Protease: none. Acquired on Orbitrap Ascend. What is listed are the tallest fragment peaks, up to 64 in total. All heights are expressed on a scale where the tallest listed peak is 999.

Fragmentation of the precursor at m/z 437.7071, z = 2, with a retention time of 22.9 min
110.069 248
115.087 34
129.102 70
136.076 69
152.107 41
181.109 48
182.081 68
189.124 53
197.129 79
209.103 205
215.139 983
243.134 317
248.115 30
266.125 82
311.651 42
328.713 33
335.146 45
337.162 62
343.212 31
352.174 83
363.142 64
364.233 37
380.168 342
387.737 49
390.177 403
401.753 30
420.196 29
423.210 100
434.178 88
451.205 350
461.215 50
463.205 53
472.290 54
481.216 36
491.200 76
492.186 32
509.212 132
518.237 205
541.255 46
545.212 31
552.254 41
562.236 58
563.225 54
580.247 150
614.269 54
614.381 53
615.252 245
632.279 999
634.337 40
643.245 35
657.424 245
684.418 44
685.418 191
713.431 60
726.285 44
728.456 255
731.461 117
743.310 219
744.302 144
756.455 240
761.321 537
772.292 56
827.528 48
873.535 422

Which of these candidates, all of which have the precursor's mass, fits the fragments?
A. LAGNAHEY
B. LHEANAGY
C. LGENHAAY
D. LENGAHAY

D, i.e. LENGAHAY. Series b and y, matched ions: 2 for A, 2 for B, 4 for C and 8 for D.

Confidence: 0.99
Peaks accounted for: y1 = 182.081 | y3 = 390.177 | y4 = 461.215 | y5 = 518.237 | y6 = 632.279 | y7 = 761.321 | b2 = 243.134 | b6^2 = 311.651 | y6-17 = 615.252 | y7-18 = 743.310 | y7-17 = 744.302 | a2 = 215.139 | internal AH-28 = 181.109 | internal AH = 209.103 | internal GAH = 266.125 | internal GAHA = 337.162 | internal NGAH = 380.168 | H immonium = 110.069 | Y immonium = 136.076